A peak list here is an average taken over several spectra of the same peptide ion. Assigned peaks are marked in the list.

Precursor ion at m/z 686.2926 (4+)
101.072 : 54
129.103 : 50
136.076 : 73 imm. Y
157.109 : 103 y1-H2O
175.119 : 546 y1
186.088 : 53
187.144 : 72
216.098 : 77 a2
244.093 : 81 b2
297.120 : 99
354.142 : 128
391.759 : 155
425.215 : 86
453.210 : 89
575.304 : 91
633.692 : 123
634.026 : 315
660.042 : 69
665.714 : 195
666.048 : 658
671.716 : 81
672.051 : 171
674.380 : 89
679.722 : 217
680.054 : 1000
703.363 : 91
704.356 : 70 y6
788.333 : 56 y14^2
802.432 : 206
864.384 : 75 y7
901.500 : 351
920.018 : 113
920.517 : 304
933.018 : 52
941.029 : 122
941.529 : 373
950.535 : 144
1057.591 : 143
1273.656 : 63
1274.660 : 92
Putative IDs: {"NETLTC(cam)YN(deam)GIKGDGC(cam)GHC(cam)AAC(cam)NLR": "60%"}

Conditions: The sample comes from Escherichia coli. Frag. method: HCD.